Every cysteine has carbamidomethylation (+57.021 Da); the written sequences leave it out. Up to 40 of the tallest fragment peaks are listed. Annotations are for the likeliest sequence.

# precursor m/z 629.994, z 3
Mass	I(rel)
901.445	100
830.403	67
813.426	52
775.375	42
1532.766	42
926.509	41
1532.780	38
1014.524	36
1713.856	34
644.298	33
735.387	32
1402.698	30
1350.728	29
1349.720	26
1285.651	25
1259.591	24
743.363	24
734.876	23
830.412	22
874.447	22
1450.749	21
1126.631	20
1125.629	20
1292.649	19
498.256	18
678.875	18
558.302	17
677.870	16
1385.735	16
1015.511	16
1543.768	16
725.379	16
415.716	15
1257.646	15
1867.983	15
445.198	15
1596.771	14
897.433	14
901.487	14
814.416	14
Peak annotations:
  901.445 y8
  830.403 y7
  775.375 b7
  1014.524 y9
  644.298 b6-NH3
  743.363 y6
  874.447 b8
ID: SLQFGQNVLASTNAYFK
ID confidence: fairly confident, 90%
Molecular formula: C86H130N22O26 | Monoisotopic mass: 1886.9527 Da | Bonds covered: 5 of 16 | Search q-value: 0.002 | Measured neutral mass: 1886.960 Da | Stretches of unproven order: S1-N7, T12-K17

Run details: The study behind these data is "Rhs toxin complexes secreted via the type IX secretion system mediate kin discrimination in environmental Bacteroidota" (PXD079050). The sample analysed here came from Chryseobacterium nematophagum. Experimental condition: material: culture supernatant (secreted proteins); time: overnight culture; extract: TCA precipitation. The digesting enzyme was trypsin. Mass spectrometer used: timsTOF HT.